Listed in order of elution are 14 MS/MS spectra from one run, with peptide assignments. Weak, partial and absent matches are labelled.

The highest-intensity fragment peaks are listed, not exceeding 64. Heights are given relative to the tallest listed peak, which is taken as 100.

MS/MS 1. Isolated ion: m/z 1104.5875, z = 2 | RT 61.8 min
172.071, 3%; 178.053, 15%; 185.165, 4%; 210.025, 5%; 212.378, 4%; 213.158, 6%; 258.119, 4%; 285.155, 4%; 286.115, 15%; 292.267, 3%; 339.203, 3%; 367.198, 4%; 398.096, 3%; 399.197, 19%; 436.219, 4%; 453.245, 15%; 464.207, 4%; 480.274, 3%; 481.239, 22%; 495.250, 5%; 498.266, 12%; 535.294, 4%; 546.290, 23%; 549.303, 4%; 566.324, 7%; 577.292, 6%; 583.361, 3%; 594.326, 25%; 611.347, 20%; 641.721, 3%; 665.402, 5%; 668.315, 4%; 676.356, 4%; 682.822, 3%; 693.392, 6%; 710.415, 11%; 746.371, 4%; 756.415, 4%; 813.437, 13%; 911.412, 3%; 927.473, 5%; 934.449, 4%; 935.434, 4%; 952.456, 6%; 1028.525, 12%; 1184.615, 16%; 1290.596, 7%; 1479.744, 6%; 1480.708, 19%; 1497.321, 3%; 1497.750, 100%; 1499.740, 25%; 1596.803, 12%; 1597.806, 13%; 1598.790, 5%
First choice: LVNGNLVPTDGVTNGPLPSNTK as its M+1 isotope (0.90)
Modified residues: none; Order not fixed by the main ion series: L1-V2, N3-N5, P8-D10, G11-V12, P16-L17, P18-K22
Ions assigned: 546.290: y5, 756.415: y7 +PL, 813.437: y8 +G, 927.473: y9 +N, 1028.525: y10 +T, 1184.615: y12 +GV, 1497.750: y15 +PTD, 1596.803: y16 +V, 213.158: b2 +LV, 498.266: b5 +NGN, 611.347: b6 +L, 710.415: b7 +V, 1479.744: y15-H2O, 1480.708: y15-NH3, 367.198: b4-NH3, 481.239: b5-NH3, 594.326: b6-NH3, 693.392: b7-NH3, 185.165: a2, 172.071: internal-NG, 285.155: internal-GNL, 399.197: internal-NGNL, 1597.806: y16 iso1

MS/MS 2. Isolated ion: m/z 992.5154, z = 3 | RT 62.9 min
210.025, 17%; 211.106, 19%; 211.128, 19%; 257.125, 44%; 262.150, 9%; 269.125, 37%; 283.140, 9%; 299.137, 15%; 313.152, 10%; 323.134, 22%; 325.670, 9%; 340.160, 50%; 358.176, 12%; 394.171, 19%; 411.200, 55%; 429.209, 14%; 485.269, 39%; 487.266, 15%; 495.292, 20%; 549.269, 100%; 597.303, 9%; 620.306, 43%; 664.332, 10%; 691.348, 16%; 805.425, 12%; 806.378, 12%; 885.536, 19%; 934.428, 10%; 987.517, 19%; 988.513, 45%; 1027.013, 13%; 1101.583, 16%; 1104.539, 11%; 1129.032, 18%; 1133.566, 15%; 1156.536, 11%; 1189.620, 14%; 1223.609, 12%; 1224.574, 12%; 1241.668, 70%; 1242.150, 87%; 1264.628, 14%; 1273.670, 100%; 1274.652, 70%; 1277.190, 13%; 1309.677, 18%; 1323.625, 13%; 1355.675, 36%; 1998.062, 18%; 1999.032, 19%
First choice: ANATAPAINVIENEKDYKVELAAPGM[Oxidation]TK as its M+1 isotope (0.65); or ANATAPAINVIENEKDYKVELAAP[Oxidation]GMTK as its M+1 isotope (0.15); or ANATAPAINVIEN[Deamidated]EKDYKVELAAPGM[Oxidation]TK (0.10)
Ions assigned, taking the likeliest candidate: 549.269: y5, 620.306: y6 +A, 691.348: y7 +A, 1189.620: y21^2, 1273.670: y23^2 +PA, 257.125: b3 +ANA, 358.176: b4 +T, 429.209: b5 +A, 597.303: b7 +PA, 1241.668: y23-CH4SO^2, 340.160: b4-H2O, 411.200: b5-H2O, 1355.675: b26-NH3^2, 495.292: internal-PAINV

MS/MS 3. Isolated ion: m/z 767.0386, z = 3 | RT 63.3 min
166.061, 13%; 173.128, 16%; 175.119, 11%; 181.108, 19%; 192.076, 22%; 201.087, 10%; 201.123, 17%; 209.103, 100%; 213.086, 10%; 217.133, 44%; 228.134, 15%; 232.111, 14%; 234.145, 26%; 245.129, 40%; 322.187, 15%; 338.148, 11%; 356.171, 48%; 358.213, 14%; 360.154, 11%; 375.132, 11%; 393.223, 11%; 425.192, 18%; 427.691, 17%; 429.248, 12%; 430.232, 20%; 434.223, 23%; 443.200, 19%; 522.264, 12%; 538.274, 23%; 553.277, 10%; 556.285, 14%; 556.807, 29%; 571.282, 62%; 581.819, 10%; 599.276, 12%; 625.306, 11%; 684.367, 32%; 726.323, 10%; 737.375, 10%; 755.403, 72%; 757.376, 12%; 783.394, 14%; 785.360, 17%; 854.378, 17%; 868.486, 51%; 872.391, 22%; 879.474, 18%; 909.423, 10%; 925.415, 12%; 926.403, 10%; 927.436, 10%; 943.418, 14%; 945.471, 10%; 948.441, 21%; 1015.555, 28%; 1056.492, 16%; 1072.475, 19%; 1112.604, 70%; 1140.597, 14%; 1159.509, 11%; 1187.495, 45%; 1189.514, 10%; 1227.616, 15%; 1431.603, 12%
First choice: AHFSISNS[Formyl]AEDPFIAIHAESK (0.45); or AHFSIS[Formyl]NSAEDPFIAIHAESK (0.40)
Localization is not certain.
Ions assigned, taking the likeliest candidate: 234.145: y2 +SK, 434.223: y4 +AE, 571.282: y5 +H, 684.367: y6 +I, 755.403: y7 +A, 868.486: y8 +I, 1015.555: y9 +F, 1112.604: y10 +P, 556.807: y10^2, 209.103: b2 +AH, 356.171: b3 +F, 443.200: b4 +S, 556.285: b5 +I, 872.391: b8 +SNS[Formyl], 943.418: b9 +A, 1072.475: b10 +E, 1187.495: b11 +D, 1431.603: b13 +PF, 553.277: y5-H2O, 425.192: b4-H2O, 538.274: b5-H2O, 625.306: b6-H2O, 854.378: b8-H2O, 427.691: b8-H2O^2, 925.415: b9-H2O, 926.403: b9-NH3, 181.108: a2, 173.128: internal-SI-CO, 201.087: internal-AE, 201.123: internal-SI, 213.086: internal-DP, 217.133: internal-PF-CO, 245.129: internal-PF, 322.187: internal-AIH, 338.148: internal-HAE, 358.213: internal-PFI, 360.154: internal-DPF, 393.223: internal-AIHA, 429.248: internal-PFIA

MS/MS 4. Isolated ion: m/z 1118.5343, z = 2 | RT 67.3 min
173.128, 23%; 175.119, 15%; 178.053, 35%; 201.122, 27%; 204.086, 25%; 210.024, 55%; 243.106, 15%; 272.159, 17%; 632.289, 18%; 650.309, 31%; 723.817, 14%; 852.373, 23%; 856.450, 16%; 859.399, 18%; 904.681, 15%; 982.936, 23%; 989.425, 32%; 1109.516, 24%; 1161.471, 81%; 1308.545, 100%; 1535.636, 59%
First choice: TVATQSLNIFGDHSDVMAC[Propionamide]R (0.35)
Ions assigned: 175.119: y1 +R, 650.309: y5, 852.373: y7 +SD, 989.425: y8 +H, 1161.471: y10 +GD, 1308.545: y11 +F, 982.936: y17^2, 201.122: b2 +TV, 272.159: b3 +A, 859.399: y15-H2O^2, 173.128: a2, 1109.516: p-H2O^2

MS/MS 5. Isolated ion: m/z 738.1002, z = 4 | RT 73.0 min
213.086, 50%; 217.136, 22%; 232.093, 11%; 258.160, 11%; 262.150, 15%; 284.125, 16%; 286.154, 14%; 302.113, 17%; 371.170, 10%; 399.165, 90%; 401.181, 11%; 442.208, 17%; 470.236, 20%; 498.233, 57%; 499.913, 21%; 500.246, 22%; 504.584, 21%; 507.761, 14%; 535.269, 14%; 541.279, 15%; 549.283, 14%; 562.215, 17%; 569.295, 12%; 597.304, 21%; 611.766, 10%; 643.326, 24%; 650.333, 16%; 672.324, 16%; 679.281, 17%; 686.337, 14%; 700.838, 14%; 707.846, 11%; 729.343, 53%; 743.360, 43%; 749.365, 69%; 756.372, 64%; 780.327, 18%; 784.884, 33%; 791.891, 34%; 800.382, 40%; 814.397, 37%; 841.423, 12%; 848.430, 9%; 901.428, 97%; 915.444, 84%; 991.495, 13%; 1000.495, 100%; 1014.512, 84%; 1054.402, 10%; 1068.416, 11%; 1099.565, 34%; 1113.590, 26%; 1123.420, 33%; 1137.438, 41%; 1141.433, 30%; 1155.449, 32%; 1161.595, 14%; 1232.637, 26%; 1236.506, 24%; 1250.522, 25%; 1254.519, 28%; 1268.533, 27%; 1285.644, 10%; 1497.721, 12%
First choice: SGSFYHTC[Carbamidomethyl]GGSLIAPDWVVTAGHC[Propionamide]ISR (0.70)
Ions assigned: 262.150: y2 +SR, 549.283: y4 +C[Propionamide]I, 686.337: y5 +H, 743.360: y6 +G, 814.397: y7 +A, 915.444: y8 +T, 1014.512: y9 +V, 507.761: y9^2, 1113.590: y10 +V, 650.333: y11^2 +W, 707.846: y12^2 +D, 756.372: y13^2 +P, 504.584: y13^3, 791.891: y14^2 +A, 848.430: y15^2 +I, 232.093: b3 +SGS, 679.281: b6 +FYH, 780.327: b7 +T, 1054.402: b10 +C[Carbamidomethyl]GG, 1141.433: b11 +S, 1254.519: b12 +L, 1123.420: b11-H2O, 562.215: b11-H2O^2, 1236.506: b12-H2O, 284.125: internal-APD, 399.165: internal-PDW, 401.181: internal-DWV, 498.233: internal-PDWV, 500.246: internal-DWVV, 597.304: internal-PDWVV

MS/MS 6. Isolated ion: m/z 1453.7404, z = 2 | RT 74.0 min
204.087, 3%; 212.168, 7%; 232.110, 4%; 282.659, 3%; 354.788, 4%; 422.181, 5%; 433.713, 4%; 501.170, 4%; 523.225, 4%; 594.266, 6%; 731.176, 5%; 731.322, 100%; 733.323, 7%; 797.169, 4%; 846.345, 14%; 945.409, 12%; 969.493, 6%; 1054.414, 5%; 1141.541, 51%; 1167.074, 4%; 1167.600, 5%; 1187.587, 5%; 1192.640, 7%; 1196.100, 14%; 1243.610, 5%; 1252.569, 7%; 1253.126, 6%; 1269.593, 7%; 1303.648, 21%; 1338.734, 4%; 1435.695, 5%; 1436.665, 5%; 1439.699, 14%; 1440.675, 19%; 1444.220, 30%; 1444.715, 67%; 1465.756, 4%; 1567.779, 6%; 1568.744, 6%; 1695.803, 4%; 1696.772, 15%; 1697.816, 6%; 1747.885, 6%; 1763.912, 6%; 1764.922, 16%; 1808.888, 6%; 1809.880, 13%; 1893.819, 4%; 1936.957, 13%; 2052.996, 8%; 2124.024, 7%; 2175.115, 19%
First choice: LWTNGPIADKLQQ[Deamidated]GLQPVVDHATC[Carbamidomethyl]SR as its M+1 isotope (0.70); or LWTNGPIADKLQ[Deamidated]QGLQPVVDHATC[Carbamidomethyl]SR as its M+1 isotope (0.15)
Ions assigned, taking the likeliest candidate: 422.181: y3 +C[Carbamidomethyl]SR, 523.225: y4 +T, 594.266: y5 +A, 731.322: y6 +H, 846.345: y7 +D, 945.409: y8 +V, 1141.541: y10 +PV, 1269.593: y11 +Q, 1439.699: y13 +GL, 1568.744: y14 +Q[Deamidated], 1809.880: y16 +LQ, 969.493: y17^2 +K, 2052.996: y18 +D, 2124.024: y19 +A, 1167.600: y21^2 +PI, 1196.100: y22^2 +G, 1253.126: y23^2 +N, 1303.648: y24^2 +T, 1764.922: b16, 2175.115: b20, 1252.569: y11-NH3, 1187.587: y22-NH3^2, 1192.640: b11-NH3, 1747.885: b16-NH3, 1444.220: p-H2O^2, 1444.715: p-NH3^2

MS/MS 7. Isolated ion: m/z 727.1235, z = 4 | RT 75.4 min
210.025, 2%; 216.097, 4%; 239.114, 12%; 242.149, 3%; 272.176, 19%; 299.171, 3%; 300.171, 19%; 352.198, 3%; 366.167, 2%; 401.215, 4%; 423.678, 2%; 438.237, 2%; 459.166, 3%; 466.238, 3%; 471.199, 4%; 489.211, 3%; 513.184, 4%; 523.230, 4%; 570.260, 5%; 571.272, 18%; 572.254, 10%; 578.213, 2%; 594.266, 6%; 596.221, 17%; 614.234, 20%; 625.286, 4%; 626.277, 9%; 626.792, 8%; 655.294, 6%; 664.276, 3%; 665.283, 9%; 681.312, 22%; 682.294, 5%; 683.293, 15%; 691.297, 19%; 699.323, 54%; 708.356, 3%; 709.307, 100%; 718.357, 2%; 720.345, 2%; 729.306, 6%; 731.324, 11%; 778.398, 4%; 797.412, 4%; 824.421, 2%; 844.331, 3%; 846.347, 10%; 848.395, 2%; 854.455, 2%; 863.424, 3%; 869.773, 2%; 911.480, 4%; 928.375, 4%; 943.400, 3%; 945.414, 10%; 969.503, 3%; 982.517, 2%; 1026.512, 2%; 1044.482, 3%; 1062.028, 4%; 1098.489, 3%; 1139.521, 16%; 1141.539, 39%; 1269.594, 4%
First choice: LWTN[Deamidated]GPIADKLQQGLQPVVDHATC[Carbamidomethyl]SR (0.80); or LWTNGPIADKLQQGLQPVVDHATC[Carbamidomethyl]SR as its M+1 isotope (0.15)
Either deamidation, or the instrument picked a heavier isotope.
Ions assigned, taking the likeliest candidate: 523.230: y4, 594.266: y5 +A, 731.324: y6 +H, 366.167: y6^2, 846.347: y7 +D, 423.678: y7^2, 945.414: y8 +V, 1044.482: y9 +V, 1141.539: y10 +P, 571.272: y10^2, 1269.594: y11 +Q, 720.345: y13^2 +GL, 1026.512: y18^2, 1062.028: y19^2 +A, 708.356: y19^3, 778.398: y21^3 +PI, 797.412: y22^3 +G, 300.171: b2 +LW, 401.215: b3 +T, 626.792: y11-NH3^2, 272.176: a2, 299.171: internal-QGL

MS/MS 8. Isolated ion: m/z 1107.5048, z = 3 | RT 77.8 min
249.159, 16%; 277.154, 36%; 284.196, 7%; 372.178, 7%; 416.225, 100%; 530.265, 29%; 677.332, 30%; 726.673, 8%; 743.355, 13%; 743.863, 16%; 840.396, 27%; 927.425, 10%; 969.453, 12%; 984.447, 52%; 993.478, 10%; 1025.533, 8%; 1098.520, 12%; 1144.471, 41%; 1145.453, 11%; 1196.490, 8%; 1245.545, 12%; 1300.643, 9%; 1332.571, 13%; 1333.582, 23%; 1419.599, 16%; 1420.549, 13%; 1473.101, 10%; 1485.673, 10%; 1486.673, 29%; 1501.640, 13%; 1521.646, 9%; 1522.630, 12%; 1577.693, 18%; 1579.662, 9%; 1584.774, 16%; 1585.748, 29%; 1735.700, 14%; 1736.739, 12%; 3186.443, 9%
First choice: IYVDAVINHMSGNAVSAGTSSTC[Carbamidomethyl]GSYFNPGSR as its M+1 isotope (0.65); or IYVDAVINHMSGN[Deamidated]AVSAGTSSTC[Carbamidomethyl]GSYFNPGSR (0.15)
Either deamidation, or the instrument picked a heavier isotope.
Ions assigned, taking the likeliest candidate: 416.225: y4, 530.265: y5 +N, 677.332: y6 +F, 840.396: y7 +Y, 927.425: y8 +S, 984.447: y9 +G, 1144.471: y10 +C[Carbamidomethyl], 1245.545: y11 +T, 1332.571: y12 +S, 1419.599: y13 +S, 1577.693: y15 +GT, 1735.700: y17 +SA, 277.154: b2 +IY, 1025.533: b9, 1300.643: b12 +MSG, 743.355: b14^2 +NA, 1584.774: b15 +V, 249.159: a2, 284.196: internal-AVI, 743.863: b14^2 iso1, 1333.582: y12 iso1

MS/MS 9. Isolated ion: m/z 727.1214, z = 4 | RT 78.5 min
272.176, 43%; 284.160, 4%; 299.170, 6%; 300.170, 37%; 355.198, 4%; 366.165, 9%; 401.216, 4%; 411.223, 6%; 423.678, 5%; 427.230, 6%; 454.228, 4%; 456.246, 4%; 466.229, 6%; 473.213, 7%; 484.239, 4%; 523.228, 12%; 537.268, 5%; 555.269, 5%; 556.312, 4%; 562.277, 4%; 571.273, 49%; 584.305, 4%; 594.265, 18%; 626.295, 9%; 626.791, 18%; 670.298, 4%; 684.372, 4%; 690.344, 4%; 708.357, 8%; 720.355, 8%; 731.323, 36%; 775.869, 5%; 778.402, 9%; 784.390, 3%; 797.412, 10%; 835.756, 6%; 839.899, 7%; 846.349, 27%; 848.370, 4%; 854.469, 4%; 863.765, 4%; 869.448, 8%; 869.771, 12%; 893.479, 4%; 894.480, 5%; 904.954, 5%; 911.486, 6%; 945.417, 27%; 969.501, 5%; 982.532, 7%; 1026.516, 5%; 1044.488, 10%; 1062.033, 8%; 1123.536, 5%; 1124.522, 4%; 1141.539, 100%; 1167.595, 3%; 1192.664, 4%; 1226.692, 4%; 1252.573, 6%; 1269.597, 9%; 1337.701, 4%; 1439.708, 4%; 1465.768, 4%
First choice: LWTN[Deamidated]GPIADKLQQGLQPVVDHATC[Carbamidomethyl]SR (0.70); or LWTNGPIADKLQQGLQPVVDHATC[Carbamidomethyl]SR as its M+1 isotope (0.30)
Ions assigned, taking the likeliest candidate: 523.228: y4, 594.265: y5 +A, 731.323: y6 +H, 366.165: y6^2, 846.349: y7 +D, 423.678: y7^2, 945.417: y8 +V, 473.213: y8^2, 1044.488: y9 +V, 1141.539: y10 +P, 571.273: y10^2, 1269.597: y11 +Q, 1439.708: y13 +GL, 720.355: y13^2, 784.390: y14^2 +Q, 904.954: y16^2 +LQ, 1026.516: y18^2 +DK, 1062.033: y19^2 +A, 708.357: y19^3, 778.402: y21^3 +PI, 797.412: y22^3 +G, 835.756: y23^3 +N[Deamidated], 300.170: b2 +LW, 401.216: b3 +T, 1123.536: y10-H2O, 1124.522: y10-NH3, 1252.573: y11-NH3, 626.295: y11-H2O^2, 626.791: y11-NH3^2, 775.869: y14-NH3^2, 839.899: y15-NH3^2, 272.176: a2, 299.170: internal-QGL, 411.223: internal-PVVD, 427.230: internal-LQQG

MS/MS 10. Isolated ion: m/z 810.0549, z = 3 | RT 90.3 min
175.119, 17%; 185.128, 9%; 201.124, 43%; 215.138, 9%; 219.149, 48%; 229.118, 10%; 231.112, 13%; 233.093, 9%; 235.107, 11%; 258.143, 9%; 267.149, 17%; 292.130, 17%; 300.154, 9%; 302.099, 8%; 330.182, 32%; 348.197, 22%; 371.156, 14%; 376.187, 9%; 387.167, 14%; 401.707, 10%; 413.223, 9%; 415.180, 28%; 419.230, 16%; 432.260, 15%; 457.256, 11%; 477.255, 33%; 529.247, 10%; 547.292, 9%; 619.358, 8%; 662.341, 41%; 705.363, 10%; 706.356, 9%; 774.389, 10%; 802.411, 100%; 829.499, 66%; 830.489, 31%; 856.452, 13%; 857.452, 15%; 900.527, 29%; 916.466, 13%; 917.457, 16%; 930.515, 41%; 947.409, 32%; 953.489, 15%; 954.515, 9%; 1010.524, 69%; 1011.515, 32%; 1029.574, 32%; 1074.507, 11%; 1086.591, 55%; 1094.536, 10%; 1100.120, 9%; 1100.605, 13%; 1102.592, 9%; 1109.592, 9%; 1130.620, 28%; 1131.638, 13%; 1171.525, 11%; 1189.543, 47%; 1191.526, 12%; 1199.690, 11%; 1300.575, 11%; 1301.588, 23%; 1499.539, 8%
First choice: FVDADLLTAYQN[Deamidated]GTNPGTDWVK as its M+2 isotope (0.75)
Ions assigned: 432.260: y3 +WVK, 547.292: y4 +D, 705.363: y6 +GT, 802.411: y7 +P, 401.707: y7^2, 916.466: y8 +N, 1074.507: y10 +GT, 1189.543: y11 +N[Deamidated], 774.389: b7, 529.247: y10-NH3^2, 1171.525: y11-H2O, 1300.575: y12-NH3, 857.452: b8-H2O, 219.149: a2, 300.154: internal-ADL, 302.099: internal-DAD, 371.156: internal-PGTD, 415.180: internal-DADL, 1301.588: y12-NH3 iso1

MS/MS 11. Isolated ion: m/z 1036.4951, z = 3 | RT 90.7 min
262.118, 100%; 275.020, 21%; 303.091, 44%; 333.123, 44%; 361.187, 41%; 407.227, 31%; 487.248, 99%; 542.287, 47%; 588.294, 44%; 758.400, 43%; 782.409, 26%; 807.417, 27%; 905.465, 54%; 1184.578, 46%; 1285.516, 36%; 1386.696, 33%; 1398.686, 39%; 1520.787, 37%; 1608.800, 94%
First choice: FNVVDM[Oxidation]N[Deamidated]GQHVSEIELSDAVFGITPNEK as its M+1 isotope (0.55)
Ions assigned: 487.248: y4, 588.294: y5 +T, 758.400: y7 +GI, 905.465: y8 +F, 262.118: b2 +FN, 361.187: b3 +V, 1184.578: y22-NH3^2

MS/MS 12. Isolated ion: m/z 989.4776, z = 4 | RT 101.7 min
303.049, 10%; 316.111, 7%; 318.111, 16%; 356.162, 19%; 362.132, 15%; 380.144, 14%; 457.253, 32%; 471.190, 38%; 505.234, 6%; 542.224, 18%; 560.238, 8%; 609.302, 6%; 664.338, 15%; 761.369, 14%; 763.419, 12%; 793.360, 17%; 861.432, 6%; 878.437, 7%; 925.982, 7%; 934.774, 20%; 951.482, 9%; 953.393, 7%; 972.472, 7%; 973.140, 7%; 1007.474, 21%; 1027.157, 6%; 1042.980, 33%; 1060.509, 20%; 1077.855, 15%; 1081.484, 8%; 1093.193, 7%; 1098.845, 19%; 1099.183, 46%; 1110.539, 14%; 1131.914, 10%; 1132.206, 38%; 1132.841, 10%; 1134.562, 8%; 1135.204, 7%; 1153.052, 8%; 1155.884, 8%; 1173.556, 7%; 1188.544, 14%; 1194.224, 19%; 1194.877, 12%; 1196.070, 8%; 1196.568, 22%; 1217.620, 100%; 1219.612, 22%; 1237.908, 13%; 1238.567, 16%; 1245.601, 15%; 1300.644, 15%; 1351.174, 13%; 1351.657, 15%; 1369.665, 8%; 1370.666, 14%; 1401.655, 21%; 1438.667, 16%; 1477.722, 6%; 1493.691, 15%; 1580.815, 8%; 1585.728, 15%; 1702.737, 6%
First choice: ELMDAVDTYIPNPDREEDKPFLM[Oxidation]PIEDVMTISGR as its M+2 isotope (0.90)
Modified residues: oxidation on M23; Order not fixed by the main ion series: E1-A5, T8-Y9, P11-K19, P20-F21, L22-M23, P24-I25, M29-R34
Ions assigned: 664.338: y6, 763.419: y7 +V, 878.437: y8 +D, 1007.474: y9 +E, 1217.620: y11 +PI, 609.302: y11^2, 1477.722: y13 +LM[Oxidation], 861.432: y15^2 +PF, 1401.655: y24^2, 934.774: y24^3, 972.472: y25^3 +I, 1060.509: y27^3 +TY, 1098.845: y28^3 +D, 560.238: b5, 1238.567: b21^2, 1300.644: y12-CH4SO, 1369.665: y24-CH4SO^2, 356.162: b3-H2O, 471.190: b4-H2O, 542.224: b5-H2O, 318.111: internal-MDA, 362.132: internal-DTY-H2O, 380.144: internal-DTY, 1099.183: y28^3 iso1

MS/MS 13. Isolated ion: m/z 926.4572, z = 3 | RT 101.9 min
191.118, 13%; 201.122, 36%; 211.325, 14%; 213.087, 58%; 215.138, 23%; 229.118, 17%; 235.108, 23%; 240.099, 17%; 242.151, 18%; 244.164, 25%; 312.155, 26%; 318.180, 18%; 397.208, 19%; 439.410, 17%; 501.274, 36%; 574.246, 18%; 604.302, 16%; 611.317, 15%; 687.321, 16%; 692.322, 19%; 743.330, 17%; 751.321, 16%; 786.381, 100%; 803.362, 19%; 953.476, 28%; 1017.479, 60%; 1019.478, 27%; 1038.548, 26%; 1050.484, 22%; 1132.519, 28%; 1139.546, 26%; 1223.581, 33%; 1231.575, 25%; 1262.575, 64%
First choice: YPIADFEITPDVAIVDPDLAETM[Oxidation]PK as its M+1 isotope (0.90)
Modified residues: oxidation on M23; Order not fixed by the main ion series: Y1-T9, P10-D11, V12-I14, P17-L19, A20-M23, P24-K25
Ions assigned: 244.164: y2 +PK, 692.322: y6, 1017.479: y9 +PDL, 1132.519: y10 +D, 1231.575: y11 +V, 1050.484: b9, 1262.575: b11 +PD, 312.155: internal-PDV

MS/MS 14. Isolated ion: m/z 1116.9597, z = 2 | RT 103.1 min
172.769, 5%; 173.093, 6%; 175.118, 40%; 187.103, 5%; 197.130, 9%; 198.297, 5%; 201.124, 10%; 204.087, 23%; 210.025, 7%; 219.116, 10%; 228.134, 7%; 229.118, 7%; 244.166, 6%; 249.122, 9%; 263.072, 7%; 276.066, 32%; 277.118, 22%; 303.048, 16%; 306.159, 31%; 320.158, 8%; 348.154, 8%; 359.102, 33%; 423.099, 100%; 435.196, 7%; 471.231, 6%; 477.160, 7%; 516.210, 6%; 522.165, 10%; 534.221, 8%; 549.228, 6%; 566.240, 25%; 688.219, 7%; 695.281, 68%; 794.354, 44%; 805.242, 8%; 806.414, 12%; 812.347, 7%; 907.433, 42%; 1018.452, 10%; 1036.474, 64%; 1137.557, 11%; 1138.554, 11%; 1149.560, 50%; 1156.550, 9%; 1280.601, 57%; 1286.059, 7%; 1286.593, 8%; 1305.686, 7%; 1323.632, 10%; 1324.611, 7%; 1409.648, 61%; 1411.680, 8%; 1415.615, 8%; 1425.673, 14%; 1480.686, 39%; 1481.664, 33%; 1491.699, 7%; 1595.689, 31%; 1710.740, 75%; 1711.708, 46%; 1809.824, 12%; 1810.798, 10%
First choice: C[Carbamidomethyl]DM[Oxidation]VDDAEMLELVEMEMR as its M+1 isotope (0.99)
Modified residues: carbamidomethylation on C1 and oxidation on M3; Order not fixed by the main ion series: C1-D2
Ions assigned: 175.118: y1 +R, 306.159: y2 +M, 435.196: y3 +E, 566.240: y4 +M, 695.281: y5 +E, 794.354: y6 +V, 907.433: y7 +L, 1036.474: y8 +E, 1149.560: y9 +L, 1280.601: y10 +M, 1409.648: y11 +E, 1480.686: y12 +A, 1595.689: y13 +D, 1710.740: y14 +D, 1809.824: y15 +V, 276.066: b2 +C[Carbamidomethyl]D, 423.099: b3 +M[Oxidation], 522.165: b4 +V, 1018.452: y8-H2O, 359.102: b3-CH4SO, 688.219: b6-CH4SO, 805.242: b7-H2O, 201.124: internal-VE-CO, 229.118: internal-VE, 477.160: internal-DM[Oxidation]VD

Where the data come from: The study compares short-read, long-read and hybrid metagenomic assemblies for gene and protein prediction. For one human fecal sample from a healthy volunteer, metatranscriptomic and metaproteomic data were used to check the metagenome-based protein predictions. The single metaproteomic run is searched against the predicted protein databases. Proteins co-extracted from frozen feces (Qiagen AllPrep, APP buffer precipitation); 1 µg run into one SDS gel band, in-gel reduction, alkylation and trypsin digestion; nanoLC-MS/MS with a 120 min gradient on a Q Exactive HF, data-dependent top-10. Recorded for this sample: organism: human gut metagenome; material: feces; clinical group: healthy; extract: protein fraction from sequential DNA/RNA/protein extraction, in-gel tryptic digest. Peptides were produced with trypsin as the protease. Instrument for these spectra: Q Exactive HF.